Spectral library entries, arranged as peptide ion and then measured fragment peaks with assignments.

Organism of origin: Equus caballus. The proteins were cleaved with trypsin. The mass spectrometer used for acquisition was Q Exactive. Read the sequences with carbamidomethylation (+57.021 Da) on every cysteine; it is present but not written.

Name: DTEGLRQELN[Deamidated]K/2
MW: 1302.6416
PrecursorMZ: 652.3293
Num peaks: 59
101.071 4 imm. Q
102.055 28 imm. E
110.072 8
120.081 2
126.055 7
129.066 4
129.102 100 y1-H2O
130.086 54 y1-NH3
136.076 13
143.118 5
144.066 35
147.113 64 y1
171.076 5
175.119 8
185.092 4
187.071 2 int(EG)
189.087 44 a2
199.071 29 b2-H2O
203.102 6 int(TE-CO)
203.139 8
209.092 8
217.082 28 b2
226.119 18
227.102 4
231.097 5 int(TE)
244.129 14 y2-H2O
245.113 6 y2-NH3
261.155 11
262.140 38 y2
288.119 11 int(TEG)
328.114 12 b3-H2O
375.151 2 a4
375.223 11 y3
387.187 6
403.146 4 b4
479.770 11 y8²⁺
544.291 10 y9²⁺
584.316 8
594.817 14 y10²⁺
643.319 6 precursor-H2O²⁺
672.331 8 b6
685.363 4
713.353 8
788.422 5 y6
800.388 5 b7
812.425 12
814.404 6
830.436 4
901.436 12 a8
929.431 47 b8
941.458 9
958.533 14 y8
1014.522 7 a9
1042.514 29 b9
1069.561 6 y9-H2O
1085.556 4
1087.576 7 y9
1139.533 4 b10-H2O
1157.545 26 b10
Estimated probability: 99%

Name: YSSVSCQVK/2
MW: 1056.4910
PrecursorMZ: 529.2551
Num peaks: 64
101.072 9 imm. Q
102.056 5
105.067 8
110.072 13
119.050 8
120.081 5
129.103 16 y1-H2O
130.087 7 y1-NH3
133.043 8 imm. C(cam)
136.076 100 imm. Y
141.103 2
143.118 15
147.113 10 y1
157.061 2
159.113 9 int(SV-CO)
169.097 2 int(SV-H2O)
171.113 5
173.093 3
175.087 2
175.119 2
178.065 2
178.087 15
181.061 3
187.108 4 int(SV)
199.181 4
201.087 3
205.098 2
215.140 14
216.098 4
223.108 21 a2
226.155 4
228.135 2 int(QV)
233.093 7 b2-H2O
243.134 9
244.166 15
246.182 3 y2
248.071 6 int(SC)
251.103 4 b2
256.130 2
265.097 2
285.121 3
289.097 5 int(CQ)
302.115 3
314.172 2
320.125 5 b3-H2O
356.230 2 y3-H2O
357.214 4 y3-NH3
374.242 2 y3
376.129 9 int(SCQ)
388.167 2 int(CQV)
395.202 2 y7-H2O²⁺
402.236 2
461.285 3
463.229 2
471.743 2
475.198 3 int(VSCQ)
534.271 5 y4
621.304 15 y5
673.362 5
720.372 4 y6
807.404 8 y7
833.398 2
894.436 6 y8
928.396 2
Estimated probability: 99%